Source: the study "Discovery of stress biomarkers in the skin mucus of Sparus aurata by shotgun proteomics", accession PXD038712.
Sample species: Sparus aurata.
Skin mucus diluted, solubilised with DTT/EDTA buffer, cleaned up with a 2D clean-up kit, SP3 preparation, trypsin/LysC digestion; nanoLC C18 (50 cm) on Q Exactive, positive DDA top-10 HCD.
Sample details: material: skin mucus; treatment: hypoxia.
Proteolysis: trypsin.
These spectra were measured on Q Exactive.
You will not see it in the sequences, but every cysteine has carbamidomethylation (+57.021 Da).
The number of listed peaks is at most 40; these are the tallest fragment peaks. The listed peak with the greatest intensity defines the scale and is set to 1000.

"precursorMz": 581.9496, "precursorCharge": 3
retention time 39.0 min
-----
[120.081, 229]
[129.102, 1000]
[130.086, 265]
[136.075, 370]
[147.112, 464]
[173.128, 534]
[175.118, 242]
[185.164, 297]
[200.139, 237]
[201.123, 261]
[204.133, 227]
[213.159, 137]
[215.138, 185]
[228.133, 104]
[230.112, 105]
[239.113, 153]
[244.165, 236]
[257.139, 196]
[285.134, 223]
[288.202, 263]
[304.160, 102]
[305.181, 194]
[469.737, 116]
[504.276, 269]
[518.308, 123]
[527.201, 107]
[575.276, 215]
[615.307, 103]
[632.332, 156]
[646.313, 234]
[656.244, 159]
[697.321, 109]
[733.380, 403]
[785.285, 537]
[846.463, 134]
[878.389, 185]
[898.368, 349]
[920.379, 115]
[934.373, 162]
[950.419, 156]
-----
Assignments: 129.102 is y1-H2O, 130.086 is y1-NH3, 147.112 is y1, 204.133 is y2, 239.113 is b2, 305.181 is y3, 504.276 is y5, 527.201 is b4, 615.307 is y6-NH3, 632.332 is y6, 656.244 is b5, 733.380 is y7, 785.285 is b6, 846.463 is y8, 898.368 is b7
Call: HTQCEELLTQAQTGK, secure, 99%
Mods: only the fixed ones | Formula: C71H118N22O27S | Theoretical neutral mass: 1742.8257 Da | Mass error: +0.7 ppm | Explained intensity: 47% | Bond coverage: 11 of 14 | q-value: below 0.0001 | Protein: ArfGAP with SH3 domain, ankyrin repeat and PH domain 2b (asap2b, A0A671VZ50) | Species: Sparus aurata | Order not fixed by the main ion series: H1-T2, Q3-C4, A11-Q12